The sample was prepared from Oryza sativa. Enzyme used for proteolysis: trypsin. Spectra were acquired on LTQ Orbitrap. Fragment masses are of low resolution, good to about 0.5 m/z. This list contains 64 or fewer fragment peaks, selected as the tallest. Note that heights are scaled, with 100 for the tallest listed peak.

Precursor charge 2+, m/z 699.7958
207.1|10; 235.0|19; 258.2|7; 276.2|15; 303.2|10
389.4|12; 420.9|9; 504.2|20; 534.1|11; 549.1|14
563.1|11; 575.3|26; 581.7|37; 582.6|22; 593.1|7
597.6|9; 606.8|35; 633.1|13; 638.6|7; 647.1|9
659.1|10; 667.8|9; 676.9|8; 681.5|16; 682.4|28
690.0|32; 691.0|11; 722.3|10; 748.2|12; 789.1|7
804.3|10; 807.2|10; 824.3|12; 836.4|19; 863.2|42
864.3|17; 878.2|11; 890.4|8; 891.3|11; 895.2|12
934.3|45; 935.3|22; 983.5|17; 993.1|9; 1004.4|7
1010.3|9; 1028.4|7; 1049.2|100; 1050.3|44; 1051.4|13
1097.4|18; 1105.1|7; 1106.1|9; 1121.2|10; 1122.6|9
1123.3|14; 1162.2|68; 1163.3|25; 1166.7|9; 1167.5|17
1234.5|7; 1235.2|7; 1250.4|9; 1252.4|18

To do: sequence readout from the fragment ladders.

Precursor record: m/z 699.7958 | charge 2+ | neutral mass 1397.577 Da.

Beginning at water plus a proton (19.018), read the y ions from the C-terminus:
y2 276.2: +257.2 = a gap, perhaps A + W, or C(+57.02) + P, or E + K/Q, or R + T
y3 389.4: +113.2 = L/I
y4 504.2: +114.8 = D
y5 575.3: +71.1 = A
y6 722.3: +147.0 = F
y7 836.4: +114.1 = N
y8 983.5: +147.1 = a mass that would fit F, or M(+15.99)
y9 1097.4: +113.9 = N
Delta mass, final y ion to intact peptide (MH+): 301.2 = a gap, perhaps D + W

b ladder as read from the N-terminus, with a proton (1.007) as the base:
b ion 563.1: +562.1 = residues left unassigned
b ion 824.3: +261.2 = a gap, perhaps C(+57.02) + T, or F + N, or M(+15.99) + N
b ion 895.2: +70.9 = A
b ion 1010.3: +115.1 = D
b ion 1123.3: +113.0 = L/I
b ion 1252.4: +129.1 = E
Whole peptide (MH+, less water) minus the last b ion: 128.2 = K/Q

So far the sequence reads {301.2}N{147.1}NFADLE(K/Q), with masses in place of the unread parts. L stands for leucine or isoleucine, which have the same mass.

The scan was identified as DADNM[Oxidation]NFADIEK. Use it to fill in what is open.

Gap 301.2 -> DAD (301.091)
Gap 147.1 -> M[Oxidation] (147.035)
Peptide mass: 1397.577 Da (calculated).

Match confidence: 99%
Explained peaks:
258.2: y2-H2O
276.2: y2
389.4: y3
504.2: y4
563.1: b5
575.3: y5
606.8: y10++
659.1: b6-H2O
722.3: y6
807.2: b7-NH3
824.3: b7
836.4: y7
878.2: b8-NH3
895.2: b8
983.5: y8
1010.3: b9
1097.4: y9
1123.3: b10
1234.5: b11-H2O
1252.4: b11